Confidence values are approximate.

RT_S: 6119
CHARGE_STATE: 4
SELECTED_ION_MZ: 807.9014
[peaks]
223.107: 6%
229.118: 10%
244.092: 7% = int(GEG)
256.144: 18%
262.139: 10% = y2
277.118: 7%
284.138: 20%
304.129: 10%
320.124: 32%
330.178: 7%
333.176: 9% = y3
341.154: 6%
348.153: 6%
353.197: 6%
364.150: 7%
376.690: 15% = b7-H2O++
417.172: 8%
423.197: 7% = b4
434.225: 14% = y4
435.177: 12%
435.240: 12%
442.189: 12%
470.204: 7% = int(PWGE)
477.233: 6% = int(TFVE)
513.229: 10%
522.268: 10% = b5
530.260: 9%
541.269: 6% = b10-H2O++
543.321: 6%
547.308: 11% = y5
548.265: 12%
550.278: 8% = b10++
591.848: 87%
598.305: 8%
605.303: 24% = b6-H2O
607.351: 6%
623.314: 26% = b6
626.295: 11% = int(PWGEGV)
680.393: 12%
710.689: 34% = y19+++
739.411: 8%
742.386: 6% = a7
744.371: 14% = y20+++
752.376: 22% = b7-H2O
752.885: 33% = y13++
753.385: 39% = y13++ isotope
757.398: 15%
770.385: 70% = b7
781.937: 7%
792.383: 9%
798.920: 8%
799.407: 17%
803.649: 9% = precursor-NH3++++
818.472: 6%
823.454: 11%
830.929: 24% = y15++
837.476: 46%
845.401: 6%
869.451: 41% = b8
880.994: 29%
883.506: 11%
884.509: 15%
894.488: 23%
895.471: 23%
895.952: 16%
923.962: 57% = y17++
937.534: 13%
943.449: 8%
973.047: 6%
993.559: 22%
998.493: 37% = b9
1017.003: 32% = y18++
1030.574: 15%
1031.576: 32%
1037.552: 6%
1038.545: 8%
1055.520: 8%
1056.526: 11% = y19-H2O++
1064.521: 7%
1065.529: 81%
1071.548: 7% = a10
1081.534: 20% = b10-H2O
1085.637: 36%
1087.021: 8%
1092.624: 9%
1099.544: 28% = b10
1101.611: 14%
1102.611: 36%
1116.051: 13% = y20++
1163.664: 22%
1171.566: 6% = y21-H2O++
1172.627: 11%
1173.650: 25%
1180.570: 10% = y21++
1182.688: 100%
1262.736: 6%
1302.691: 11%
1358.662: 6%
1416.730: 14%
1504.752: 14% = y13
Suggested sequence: HGLDVTFVETPWGEGVPADRFEEILTADK
How sure: firm, 99%
PTMs: none
Calculated mass: 3227.5775 Da
Bonds covered: 15 of 28
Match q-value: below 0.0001
Species: Paracoccus denitrificans
Order not shown by the fragments: H1-D4, G13-E14, G15-V16, P17-I24, D28-K29

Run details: The analysed material came from Paracoccus denitrificans SD1. Conditions of this sample: material: cells. The proteins had been digested by trypsin. Tandem mass spectra were obtained on Orbitrap Exploris 480 by means of HCD fragmentation.